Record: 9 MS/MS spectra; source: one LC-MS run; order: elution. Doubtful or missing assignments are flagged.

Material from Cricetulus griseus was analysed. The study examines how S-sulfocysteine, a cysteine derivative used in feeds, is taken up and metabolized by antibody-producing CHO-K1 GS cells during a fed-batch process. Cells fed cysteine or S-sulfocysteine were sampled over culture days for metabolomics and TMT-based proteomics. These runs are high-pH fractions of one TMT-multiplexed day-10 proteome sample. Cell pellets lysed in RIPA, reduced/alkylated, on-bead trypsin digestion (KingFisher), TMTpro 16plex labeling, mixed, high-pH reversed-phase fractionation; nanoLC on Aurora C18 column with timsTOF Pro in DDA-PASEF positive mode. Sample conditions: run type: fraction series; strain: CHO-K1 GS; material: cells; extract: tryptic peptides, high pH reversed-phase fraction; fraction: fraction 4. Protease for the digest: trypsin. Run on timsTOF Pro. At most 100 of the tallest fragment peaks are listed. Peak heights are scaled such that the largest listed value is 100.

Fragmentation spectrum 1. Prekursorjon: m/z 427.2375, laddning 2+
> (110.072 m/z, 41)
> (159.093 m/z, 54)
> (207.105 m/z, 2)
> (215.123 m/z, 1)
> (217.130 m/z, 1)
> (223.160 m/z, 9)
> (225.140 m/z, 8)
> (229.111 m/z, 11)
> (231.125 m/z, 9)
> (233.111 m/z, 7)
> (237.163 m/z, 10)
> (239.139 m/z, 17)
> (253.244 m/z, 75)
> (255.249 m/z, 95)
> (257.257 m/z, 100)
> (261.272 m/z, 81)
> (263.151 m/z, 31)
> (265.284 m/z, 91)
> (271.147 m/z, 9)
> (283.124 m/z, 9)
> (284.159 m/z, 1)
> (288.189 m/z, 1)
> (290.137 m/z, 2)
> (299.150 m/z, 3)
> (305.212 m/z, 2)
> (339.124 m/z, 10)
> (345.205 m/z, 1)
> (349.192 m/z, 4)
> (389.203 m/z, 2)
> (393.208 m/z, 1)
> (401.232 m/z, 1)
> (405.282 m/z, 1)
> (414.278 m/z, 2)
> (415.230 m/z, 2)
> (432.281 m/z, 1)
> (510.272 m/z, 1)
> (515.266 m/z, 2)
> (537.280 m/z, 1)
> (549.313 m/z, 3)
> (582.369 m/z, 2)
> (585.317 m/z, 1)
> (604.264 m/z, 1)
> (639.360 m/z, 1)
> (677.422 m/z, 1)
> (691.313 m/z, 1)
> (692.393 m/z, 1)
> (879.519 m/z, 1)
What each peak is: no ion series assigned
Candidate: none found
Precursor neutral mass: 852.460 Da

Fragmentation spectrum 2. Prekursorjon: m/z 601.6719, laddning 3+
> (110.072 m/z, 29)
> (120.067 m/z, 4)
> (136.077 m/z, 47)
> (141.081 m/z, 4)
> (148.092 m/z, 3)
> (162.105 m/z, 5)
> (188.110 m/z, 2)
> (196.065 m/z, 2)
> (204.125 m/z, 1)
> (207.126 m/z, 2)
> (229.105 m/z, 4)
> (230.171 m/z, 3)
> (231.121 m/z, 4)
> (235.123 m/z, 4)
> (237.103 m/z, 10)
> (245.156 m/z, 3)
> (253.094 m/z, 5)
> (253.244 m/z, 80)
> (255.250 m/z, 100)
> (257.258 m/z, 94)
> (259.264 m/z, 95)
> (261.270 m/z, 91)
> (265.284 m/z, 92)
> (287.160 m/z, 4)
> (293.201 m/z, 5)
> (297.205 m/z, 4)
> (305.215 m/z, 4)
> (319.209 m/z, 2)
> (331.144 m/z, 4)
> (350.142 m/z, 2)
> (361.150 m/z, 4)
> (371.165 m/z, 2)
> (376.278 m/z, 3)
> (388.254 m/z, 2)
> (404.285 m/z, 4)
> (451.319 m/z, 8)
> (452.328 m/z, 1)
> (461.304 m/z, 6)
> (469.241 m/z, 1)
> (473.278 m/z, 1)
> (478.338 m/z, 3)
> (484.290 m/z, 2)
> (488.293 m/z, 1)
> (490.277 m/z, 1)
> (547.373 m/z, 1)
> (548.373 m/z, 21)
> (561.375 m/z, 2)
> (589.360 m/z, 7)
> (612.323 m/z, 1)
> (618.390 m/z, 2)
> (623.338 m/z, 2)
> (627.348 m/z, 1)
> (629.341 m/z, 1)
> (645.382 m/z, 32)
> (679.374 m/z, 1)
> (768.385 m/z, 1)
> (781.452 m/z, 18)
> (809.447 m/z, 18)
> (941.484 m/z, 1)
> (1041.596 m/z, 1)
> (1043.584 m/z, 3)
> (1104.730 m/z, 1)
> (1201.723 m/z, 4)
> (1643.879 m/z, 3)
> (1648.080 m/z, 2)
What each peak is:
y1 +K(+304.21) 451.32
y2 +P 548.37
b1 +(+304.21)-V 404.29
b2 +G 461.30
b3 +Q 589.36
b5 +GY 809.45
a5 781.45
H immonium 110.07
Y immonium 136.08
cleaved tag 305.22
Candidate: (+304.21)-VGQGYPHDPPK(+304.21) [0.65]; else anything else [0.35]
Precursor neutral mass: 1801.994 Da

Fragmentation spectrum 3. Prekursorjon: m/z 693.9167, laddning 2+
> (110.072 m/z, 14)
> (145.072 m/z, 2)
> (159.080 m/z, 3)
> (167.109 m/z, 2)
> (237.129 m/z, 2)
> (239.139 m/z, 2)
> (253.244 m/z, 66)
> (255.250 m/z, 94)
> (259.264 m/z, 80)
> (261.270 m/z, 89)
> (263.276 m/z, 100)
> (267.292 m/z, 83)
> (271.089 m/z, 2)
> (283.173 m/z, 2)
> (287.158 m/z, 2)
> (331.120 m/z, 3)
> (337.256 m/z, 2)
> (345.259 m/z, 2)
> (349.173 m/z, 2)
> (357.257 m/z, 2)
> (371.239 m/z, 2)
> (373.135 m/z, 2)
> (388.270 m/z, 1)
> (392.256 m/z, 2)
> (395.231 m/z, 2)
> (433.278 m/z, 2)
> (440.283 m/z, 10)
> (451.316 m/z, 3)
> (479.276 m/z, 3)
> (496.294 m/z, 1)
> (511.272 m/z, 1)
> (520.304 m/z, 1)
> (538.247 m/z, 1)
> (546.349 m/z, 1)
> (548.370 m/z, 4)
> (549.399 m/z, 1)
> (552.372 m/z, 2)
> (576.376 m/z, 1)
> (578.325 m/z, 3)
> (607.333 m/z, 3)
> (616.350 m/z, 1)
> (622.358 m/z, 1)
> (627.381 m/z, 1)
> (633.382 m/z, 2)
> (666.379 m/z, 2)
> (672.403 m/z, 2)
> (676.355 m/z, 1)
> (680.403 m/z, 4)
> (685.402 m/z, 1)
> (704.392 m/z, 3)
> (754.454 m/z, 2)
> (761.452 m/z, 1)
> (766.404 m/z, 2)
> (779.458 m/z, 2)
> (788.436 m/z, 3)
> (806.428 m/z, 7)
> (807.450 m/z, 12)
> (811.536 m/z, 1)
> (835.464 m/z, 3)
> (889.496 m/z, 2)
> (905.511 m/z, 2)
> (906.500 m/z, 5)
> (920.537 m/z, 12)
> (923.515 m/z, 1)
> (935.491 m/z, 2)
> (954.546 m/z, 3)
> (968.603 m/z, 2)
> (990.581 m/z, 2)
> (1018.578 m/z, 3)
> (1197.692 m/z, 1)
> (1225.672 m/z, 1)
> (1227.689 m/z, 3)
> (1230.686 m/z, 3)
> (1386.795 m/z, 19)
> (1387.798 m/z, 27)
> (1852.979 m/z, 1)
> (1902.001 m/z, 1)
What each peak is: no ion series assigned
Candidate: unassigned
Precursor neutral mass: 1385.819 Da

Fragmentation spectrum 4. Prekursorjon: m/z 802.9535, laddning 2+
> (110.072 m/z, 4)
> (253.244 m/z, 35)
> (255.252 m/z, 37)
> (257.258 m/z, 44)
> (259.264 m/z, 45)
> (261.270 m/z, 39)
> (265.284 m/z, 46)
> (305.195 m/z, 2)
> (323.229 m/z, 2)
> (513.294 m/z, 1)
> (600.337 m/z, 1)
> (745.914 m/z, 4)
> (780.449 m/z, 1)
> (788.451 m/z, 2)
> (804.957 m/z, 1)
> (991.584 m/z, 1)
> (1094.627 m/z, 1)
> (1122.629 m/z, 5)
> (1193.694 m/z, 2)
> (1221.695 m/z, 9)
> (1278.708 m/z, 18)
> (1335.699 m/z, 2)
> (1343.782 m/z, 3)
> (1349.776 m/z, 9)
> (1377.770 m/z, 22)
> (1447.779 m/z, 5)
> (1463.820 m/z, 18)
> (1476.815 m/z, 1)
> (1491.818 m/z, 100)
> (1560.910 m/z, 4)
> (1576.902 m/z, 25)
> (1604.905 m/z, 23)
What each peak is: no ion series assigned
Candidate: no confident match
Precursor neutral mass: 1603.892 Da

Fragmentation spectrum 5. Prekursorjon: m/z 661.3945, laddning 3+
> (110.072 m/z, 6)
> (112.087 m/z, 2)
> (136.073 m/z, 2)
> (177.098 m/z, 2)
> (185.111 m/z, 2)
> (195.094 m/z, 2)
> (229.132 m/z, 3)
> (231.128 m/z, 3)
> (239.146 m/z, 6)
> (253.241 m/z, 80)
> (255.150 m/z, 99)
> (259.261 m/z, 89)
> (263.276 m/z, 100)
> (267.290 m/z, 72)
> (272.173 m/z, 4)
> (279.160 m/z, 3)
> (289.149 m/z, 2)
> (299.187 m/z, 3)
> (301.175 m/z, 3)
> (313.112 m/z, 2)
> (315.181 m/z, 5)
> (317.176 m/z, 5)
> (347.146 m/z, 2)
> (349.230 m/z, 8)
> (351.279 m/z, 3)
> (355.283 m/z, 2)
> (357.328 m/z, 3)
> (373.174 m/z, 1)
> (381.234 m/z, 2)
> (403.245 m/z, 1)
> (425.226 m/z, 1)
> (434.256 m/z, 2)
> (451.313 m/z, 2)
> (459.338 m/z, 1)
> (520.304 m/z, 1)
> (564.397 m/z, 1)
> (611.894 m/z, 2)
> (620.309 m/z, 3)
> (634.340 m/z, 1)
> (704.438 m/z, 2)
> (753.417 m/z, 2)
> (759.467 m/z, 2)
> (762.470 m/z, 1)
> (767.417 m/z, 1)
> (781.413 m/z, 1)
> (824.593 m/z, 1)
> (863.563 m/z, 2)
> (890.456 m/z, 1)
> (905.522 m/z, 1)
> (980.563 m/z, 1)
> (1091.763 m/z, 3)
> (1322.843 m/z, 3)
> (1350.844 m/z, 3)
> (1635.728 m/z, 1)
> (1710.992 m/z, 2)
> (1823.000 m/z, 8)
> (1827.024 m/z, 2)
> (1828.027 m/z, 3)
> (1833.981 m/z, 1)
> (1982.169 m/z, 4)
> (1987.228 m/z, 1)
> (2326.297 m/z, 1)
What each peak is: no ion series assigned
Candidate: no peptide assigned
Precursor neutral mass: 1981.162 Da

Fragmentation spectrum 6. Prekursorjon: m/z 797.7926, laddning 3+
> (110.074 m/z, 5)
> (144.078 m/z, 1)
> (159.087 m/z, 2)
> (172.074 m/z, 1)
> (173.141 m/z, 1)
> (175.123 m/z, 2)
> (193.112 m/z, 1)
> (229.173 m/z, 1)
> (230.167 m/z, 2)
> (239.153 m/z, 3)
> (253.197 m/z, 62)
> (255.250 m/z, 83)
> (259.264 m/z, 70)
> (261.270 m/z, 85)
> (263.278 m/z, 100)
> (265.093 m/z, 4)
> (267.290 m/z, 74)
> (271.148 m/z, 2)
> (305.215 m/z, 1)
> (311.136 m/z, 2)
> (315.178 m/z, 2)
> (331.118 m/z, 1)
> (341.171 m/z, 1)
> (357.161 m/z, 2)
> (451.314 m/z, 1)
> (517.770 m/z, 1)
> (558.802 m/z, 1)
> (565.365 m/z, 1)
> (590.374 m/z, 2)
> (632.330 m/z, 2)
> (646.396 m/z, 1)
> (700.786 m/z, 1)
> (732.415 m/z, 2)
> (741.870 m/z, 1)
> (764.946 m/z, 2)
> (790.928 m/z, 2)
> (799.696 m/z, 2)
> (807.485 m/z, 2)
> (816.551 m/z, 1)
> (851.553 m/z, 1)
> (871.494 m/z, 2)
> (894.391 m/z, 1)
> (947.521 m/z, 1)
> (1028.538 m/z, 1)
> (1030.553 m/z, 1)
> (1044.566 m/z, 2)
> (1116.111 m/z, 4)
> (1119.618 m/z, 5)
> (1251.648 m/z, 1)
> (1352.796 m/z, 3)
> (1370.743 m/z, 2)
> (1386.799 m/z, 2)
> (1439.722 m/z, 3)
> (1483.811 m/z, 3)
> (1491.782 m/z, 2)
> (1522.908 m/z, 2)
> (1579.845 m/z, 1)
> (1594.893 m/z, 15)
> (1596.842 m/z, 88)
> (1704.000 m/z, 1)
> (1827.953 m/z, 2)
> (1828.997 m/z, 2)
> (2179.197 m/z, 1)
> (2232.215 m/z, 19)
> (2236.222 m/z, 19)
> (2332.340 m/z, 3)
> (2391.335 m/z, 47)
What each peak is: no ion series assigned
Candidate: unassigned
Precursor neutral mass: 2390.356 Da

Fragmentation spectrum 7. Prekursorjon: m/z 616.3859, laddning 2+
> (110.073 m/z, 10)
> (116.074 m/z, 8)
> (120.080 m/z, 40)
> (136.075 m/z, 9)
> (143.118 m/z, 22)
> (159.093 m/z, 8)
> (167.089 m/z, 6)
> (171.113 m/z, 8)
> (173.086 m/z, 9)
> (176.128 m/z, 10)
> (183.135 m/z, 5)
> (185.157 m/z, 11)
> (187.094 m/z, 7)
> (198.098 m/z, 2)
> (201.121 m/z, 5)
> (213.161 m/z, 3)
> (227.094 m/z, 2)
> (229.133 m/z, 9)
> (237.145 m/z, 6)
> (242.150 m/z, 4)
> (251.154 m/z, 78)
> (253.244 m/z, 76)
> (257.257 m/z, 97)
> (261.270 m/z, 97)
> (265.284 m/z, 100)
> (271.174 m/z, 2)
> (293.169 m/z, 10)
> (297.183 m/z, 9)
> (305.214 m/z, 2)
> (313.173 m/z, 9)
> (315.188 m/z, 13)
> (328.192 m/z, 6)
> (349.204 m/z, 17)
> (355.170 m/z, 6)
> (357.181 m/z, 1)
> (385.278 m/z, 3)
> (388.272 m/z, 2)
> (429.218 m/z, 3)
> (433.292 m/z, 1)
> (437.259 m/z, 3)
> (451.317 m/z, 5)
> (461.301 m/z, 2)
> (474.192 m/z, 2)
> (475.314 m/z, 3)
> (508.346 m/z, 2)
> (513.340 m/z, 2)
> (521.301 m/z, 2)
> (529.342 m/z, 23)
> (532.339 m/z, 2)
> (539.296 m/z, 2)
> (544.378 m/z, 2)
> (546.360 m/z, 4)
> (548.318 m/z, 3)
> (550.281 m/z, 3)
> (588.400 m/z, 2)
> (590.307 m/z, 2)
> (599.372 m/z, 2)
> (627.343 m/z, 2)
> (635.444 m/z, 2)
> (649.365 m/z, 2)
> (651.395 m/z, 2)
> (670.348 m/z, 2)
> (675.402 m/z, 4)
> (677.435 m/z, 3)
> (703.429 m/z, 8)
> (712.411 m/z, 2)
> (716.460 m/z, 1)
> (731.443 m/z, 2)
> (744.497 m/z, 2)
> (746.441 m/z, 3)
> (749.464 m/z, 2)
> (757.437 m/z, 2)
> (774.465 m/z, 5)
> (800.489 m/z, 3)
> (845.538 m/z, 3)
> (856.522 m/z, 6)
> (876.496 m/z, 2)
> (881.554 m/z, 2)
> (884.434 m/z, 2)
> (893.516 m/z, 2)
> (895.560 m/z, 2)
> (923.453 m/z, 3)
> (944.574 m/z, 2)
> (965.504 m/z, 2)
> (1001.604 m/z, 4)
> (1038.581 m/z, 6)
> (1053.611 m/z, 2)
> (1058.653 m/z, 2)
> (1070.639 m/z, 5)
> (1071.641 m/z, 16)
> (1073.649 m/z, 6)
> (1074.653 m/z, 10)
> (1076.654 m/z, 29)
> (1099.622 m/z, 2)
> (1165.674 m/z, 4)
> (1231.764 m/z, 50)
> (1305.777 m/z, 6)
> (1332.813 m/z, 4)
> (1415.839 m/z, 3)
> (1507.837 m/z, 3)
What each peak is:
y5 529.34
y8 +VLD 856.52
b2 +(+304.21)-AV 475.31
b3 +L 588.40
b4 +D 703.43
b5 +A 774.47
b7 +LG 944.57
y2-17 271.17
y3-17 328.19
y6-17 627.34
precursor 1231.76
cleaved tag 305.21
Candidate: (+304.21)-AVLDALGLR [0.75]; else anything else [0.25]
Precursor neutral mass: 1230.757 Da

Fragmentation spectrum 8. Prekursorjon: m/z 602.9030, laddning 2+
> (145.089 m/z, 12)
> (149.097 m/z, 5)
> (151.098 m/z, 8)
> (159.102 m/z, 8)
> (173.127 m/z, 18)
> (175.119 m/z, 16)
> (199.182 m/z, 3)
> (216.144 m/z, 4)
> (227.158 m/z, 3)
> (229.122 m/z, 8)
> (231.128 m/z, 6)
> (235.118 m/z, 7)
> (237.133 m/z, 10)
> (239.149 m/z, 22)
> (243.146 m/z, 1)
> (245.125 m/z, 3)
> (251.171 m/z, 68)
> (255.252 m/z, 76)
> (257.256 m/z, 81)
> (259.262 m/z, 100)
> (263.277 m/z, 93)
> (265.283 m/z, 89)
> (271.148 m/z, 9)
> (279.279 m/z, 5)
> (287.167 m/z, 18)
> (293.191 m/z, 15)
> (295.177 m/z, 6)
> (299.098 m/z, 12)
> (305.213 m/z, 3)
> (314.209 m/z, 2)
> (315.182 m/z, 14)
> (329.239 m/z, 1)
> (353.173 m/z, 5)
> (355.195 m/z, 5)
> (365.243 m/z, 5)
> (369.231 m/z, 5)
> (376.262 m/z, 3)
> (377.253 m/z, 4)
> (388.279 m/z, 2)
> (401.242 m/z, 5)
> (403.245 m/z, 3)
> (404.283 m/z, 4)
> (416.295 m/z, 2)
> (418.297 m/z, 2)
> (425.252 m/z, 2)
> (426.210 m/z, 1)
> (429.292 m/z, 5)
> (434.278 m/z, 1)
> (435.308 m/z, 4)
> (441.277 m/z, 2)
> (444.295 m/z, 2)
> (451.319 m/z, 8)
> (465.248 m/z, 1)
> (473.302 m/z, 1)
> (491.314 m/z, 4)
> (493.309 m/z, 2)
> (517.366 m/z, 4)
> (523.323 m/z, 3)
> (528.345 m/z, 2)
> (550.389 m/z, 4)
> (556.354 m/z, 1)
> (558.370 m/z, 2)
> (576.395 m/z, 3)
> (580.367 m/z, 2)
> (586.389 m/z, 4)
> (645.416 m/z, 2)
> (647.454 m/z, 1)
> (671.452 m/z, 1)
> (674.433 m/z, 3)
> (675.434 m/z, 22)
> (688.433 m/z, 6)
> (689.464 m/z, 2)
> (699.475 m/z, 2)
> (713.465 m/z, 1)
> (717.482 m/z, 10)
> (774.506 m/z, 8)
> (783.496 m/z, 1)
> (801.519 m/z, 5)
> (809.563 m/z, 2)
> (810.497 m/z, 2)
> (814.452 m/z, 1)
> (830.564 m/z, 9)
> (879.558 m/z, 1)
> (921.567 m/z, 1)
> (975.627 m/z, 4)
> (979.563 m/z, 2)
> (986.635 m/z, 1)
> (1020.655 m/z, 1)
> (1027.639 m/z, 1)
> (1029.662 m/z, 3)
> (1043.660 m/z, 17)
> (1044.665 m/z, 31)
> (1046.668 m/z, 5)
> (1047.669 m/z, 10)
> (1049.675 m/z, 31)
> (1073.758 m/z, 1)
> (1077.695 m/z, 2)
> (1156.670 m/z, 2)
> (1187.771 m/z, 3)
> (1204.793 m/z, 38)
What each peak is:
y1 +R 175.12
y6 688.43
y7 +L 801.52
b1 +(+304.21)-V 404.28
b2 +L 517.37
b4 +SI 717.48
b5 +L 830.56
y2-17 245.13
b3-18 586.39
b4-18 699.48
precursor 1204.79
cleaved tag 305.21
Candidate: (+304.21)-VLSILISR [0.65]; else anything else [0.35]
Precursor neutral mass: 1203.791 Da

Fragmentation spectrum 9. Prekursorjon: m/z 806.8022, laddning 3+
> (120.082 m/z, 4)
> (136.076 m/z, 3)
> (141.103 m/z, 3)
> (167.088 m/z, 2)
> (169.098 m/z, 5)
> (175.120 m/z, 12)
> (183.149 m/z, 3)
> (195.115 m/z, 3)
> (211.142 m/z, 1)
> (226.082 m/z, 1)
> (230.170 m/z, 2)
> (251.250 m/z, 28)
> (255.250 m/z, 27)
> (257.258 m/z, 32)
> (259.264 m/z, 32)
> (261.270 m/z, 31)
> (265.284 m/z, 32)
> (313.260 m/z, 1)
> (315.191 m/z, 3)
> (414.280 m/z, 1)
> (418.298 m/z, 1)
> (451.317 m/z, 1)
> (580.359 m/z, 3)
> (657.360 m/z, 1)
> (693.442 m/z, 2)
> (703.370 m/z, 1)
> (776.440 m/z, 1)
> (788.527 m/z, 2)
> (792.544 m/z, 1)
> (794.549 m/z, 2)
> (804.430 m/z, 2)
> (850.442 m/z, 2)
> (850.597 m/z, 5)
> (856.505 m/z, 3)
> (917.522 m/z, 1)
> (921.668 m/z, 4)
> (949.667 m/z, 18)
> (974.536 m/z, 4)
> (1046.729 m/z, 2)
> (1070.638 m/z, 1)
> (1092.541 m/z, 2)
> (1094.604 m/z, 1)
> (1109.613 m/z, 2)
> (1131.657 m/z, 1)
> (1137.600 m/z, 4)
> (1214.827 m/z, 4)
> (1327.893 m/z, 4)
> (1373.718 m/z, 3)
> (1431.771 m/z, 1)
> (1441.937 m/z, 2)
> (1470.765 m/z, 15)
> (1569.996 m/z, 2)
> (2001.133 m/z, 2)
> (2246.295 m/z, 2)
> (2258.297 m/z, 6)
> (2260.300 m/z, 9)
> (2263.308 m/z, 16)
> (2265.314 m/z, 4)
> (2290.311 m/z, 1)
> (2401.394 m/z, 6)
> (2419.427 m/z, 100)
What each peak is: no ion series assigned
Candidate: not identified
Precursor neutral mass: 2417.385 Da
Seems to contain ions of: (+304.21)-LK(+304.21)VPPAINQFTQALDR (3+), giving y1 175.12, y6 703.37, y7 850.44, b2 850.60, b3 949.67, b4 1046.73, y9 1092.54, b7 1327.89, y12 1373.72, b8 1441.94, y13 1470.77, b9 1570.00